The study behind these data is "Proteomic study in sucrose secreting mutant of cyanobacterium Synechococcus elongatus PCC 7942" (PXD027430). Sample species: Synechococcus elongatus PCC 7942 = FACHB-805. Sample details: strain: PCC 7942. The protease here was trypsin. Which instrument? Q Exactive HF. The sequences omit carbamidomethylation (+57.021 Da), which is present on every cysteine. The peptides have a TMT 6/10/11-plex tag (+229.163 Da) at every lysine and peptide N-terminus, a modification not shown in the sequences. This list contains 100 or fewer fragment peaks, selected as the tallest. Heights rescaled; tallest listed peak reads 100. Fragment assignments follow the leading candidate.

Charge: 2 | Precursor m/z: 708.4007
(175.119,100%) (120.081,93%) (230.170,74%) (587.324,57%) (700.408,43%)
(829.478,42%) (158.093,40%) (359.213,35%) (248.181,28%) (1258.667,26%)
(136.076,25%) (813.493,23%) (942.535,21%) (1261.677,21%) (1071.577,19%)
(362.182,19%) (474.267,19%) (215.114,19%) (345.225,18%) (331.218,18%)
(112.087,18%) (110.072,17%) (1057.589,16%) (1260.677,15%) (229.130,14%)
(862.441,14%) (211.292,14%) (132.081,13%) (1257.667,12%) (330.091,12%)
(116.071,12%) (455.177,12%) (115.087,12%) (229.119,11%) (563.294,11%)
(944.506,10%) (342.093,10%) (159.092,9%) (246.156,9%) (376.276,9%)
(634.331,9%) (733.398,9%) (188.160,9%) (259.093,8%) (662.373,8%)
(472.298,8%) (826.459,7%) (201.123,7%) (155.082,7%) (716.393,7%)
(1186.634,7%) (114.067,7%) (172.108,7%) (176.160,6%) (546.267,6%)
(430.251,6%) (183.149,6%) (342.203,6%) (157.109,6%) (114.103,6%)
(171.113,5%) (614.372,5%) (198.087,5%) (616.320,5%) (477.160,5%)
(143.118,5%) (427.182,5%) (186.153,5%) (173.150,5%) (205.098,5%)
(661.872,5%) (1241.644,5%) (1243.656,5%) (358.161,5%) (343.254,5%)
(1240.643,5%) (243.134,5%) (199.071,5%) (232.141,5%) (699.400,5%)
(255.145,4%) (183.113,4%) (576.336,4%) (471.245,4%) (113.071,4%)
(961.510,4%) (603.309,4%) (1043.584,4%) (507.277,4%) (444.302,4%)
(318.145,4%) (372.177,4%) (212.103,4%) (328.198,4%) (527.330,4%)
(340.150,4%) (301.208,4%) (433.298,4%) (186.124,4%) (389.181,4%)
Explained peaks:
175.119 → y1 +R
246.156 → y2 +A
345.225 → y3 +V
474.267 → y4 +E
603.309 → y5 +E
716.393 → y6 +I
829.478 → y7 +L
944.506 → y8 +D
1057.589 → y9 +I
359.213 → b1 +E
472.298 → b2 +I
587.324 → b3 +D
700.408 → b4 +L
813.493 → b5 +I
942.535 → b6 +E
1071.577 → b7 +E
157.109 → y1-18
158.093 → y1-17
229.130 → y2-17
328.198 → y3-17
331.218 → a1
444.302 → a2
1043.584 → a7
699.400 → parent-18^2
340.150 → internal EEV-18
342.203 → internal IDL
358.161 → internal EEV
372.177 → internal IEE
471.245 → internal DLIE
112.087 → immonium R-17
230.170 → cleaved tag
Candidates, best first:
- EIDLIEEVAR - near certain
Modifications: only the fixed ones; Elemental formula: C59[13C]4H107N14[15N]O21; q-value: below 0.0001; Observed mass: 1414.787 Da; Order taken from the database: none